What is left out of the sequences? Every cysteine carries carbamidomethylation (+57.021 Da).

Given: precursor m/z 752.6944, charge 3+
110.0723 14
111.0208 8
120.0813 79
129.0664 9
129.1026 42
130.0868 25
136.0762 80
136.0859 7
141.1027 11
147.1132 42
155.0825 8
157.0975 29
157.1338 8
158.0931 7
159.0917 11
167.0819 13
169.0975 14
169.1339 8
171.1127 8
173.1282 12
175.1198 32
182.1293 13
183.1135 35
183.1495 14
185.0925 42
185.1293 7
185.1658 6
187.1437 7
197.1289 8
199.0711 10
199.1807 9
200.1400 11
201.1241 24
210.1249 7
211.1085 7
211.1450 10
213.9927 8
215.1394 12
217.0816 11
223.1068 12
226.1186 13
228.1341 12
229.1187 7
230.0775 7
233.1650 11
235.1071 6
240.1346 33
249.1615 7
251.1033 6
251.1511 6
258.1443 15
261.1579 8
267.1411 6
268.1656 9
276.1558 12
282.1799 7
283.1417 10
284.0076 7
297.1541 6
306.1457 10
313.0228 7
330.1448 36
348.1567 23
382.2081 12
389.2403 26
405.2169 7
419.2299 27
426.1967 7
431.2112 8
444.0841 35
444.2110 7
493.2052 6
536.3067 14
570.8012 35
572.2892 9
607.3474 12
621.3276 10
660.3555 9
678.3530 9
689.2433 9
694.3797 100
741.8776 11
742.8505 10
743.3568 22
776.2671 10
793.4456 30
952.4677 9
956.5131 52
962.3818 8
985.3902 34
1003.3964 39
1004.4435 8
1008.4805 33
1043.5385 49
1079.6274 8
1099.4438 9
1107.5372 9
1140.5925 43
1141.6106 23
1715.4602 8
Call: QVSEGTDNGDLPSYVSAFIEK - very strong, 99%
Elemental formula: C98H150N24O37 | Intensity explained: 63% | Species: Homo sapiens
Fragment ions: y(6)+ (694.3797) | imm Y (136.0762) | imm F (120.0813) | y(8)+ (956.5131) | y(9)+ (1043.5385) | y(10)+ (1140.5925) | y(1)+ (147.1132) | int. PS (185.0925) | y(1)-H2O+ (129.1026) | b(10)+ (1003.3964) | int. PSY-H2O (330.1448) | y(10)++ (570.8012) | b(10)-H2O+ (985.3902) | y(7)+ (793.4456) | int. PS-CO (157.0975) | int. SAFI (419.2299) | y(3)+ (389.2403) | y(1)-NH3+ (130.0868) | int. DL-CO (201.1241) | int. PSY (348.1567) | y(2)-H2O+ (258.1443) | y(4)+ (536.3067) | int. LP-CO (183.1495) | int. PS-H2O (167.0819) | y(2)+ (276.1558) | b(2)+ (228.1341) | y(5)+ (607.3474) | int. SY-CO (223.1068) | int. FI-CO (233.1650) | a(2)+ (200.1400) | int. SE (217.0816) | int. SAF (306.1457) | int. SE-H2O (199.0711) | int. LP (211.1450) | b(11)-NH3+ (1099.4438) | int. FI (261.1579) | b(2)-NH3+ (211.1085) | b(4)+ (444.2110) | b(2)-H2O+ (210.1249) | int. VSAF (405.2169) | int. DN (230.0775) | int. DL (229.1187) | b(4)-H2O+ (426.1967) | b(3)-H2O+ (297.1541) | int. SY (251.1033)

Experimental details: Sample organism: Homo sapiens. The protein sample was treated with trypsin for digestion. Fragmentation mode: HCD.